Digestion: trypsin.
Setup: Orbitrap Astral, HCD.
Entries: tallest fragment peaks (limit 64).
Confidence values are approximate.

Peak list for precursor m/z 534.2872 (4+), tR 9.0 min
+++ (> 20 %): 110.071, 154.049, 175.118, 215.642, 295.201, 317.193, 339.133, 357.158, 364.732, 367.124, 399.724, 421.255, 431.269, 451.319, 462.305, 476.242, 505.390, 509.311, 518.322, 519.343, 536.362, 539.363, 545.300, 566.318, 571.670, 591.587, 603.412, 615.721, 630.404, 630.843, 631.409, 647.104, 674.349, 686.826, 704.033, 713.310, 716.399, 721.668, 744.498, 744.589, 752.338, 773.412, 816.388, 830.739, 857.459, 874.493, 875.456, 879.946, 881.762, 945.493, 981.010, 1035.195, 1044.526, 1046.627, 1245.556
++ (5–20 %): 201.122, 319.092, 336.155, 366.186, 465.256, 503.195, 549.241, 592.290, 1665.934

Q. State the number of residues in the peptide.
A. Peptide length = 18 residues.

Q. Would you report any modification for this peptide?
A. Yes, the peptide has a TMTpro tag on the N-terminus.

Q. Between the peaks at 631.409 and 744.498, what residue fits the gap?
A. With a residue mass of 113.084, leucine or isoleucine (L/I) matches the gap of 113.089.

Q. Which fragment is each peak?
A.
| m/z | ion |
|---|---|
| 175.118 | y1 |
| 215.642 | y4 2+ |
| 317.193 | y3 |
| 518.322 | b3 |
| 545.300 | y5 |
| 603.412 | a4 |
| 631.409 | b4 |
| 674.349 | y6 |
| 686.826 | y13-H2O 2+ |
| 744.498 | b5 |
| 773.412 | y7 |

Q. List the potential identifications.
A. {"(+304.21)-GVGIISEGNETVEDIAAR": 0.99}

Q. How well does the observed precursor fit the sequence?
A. Theoretical m/z 534.2882; mass error -1.9 ppm.

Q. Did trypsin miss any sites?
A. Count: 0.

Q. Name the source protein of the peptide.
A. Sodium/potassium-transporting ATPase subunit alpha-1 (ATP1A1, P05023), residues 630 to 647 (other genes whose proteins hold it: 2).

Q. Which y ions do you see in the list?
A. y1, y3, y4, y5, y6 and y7.